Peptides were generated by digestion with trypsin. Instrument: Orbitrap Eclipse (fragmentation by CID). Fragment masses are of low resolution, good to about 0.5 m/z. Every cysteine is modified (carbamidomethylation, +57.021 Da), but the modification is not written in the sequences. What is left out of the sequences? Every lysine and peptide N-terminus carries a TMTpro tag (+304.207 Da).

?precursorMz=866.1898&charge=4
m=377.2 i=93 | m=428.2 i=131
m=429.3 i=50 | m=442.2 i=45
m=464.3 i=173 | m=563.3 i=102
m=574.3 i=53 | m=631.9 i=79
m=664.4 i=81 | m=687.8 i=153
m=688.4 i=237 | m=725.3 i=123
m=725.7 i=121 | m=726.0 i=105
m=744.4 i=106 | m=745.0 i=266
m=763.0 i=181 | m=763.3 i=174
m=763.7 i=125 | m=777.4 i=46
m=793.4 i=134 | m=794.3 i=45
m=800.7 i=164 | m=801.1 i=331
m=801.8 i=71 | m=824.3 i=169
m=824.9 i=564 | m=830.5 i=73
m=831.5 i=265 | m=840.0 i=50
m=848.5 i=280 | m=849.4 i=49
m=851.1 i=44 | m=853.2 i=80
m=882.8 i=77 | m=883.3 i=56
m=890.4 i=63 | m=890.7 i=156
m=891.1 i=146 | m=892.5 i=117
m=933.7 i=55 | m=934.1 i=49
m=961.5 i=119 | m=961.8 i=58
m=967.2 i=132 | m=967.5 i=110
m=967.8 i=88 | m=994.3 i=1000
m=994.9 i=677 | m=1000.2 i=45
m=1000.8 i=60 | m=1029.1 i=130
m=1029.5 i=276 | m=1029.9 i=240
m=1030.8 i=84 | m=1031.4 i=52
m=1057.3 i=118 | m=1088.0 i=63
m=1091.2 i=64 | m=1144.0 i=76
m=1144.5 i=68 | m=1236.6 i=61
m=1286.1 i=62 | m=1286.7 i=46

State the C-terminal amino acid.
Residue: arginine (R).

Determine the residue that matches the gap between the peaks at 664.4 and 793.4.
A residue mass of 129.0, that of glutamate (E), matches the observed gap of 129.0.

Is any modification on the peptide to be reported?
No reportable modification.

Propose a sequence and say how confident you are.
SEDRPGDDAESDWPAQILLAVVETVSTTR
Estimated probability: 99%

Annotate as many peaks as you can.
377.2 is y3, 464.3 is y4, 563.3 is y5, 664.4 is y6, 793.4 is y7, 892.5 is y8, 801.1 is y15(2+), 1000.2 is y18(2+), 882.8 is b13(2+), 967.2 is b15(2+), 794.3 is y7 M+1